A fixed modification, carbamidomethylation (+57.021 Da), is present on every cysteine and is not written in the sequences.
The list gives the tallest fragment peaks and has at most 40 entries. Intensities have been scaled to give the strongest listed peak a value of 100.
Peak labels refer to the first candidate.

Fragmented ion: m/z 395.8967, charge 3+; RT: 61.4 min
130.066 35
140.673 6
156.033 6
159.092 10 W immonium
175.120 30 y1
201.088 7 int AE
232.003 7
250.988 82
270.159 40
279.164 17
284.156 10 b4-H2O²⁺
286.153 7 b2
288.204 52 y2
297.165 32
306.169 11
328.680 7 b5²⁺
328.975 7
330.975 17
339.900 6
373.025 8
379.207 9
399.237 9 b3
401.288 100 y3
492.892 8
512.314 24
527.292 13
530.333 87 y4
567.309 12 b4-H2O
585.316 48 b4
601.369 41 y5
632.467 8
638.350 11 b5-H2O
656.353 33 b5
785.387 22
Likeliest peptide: ERLWAELLR
Confidence in the match: 0.99
Close rivals: -
Precursor mass error: +1.4 ppm | Bond coverage: 7 of 8 | Taxon: Homo sapiens | Residues whose order the peaks leave open: E1-R2

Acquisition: The biological material was derived from Homo sapiens. Digest: trypsin. These are HCD spectra.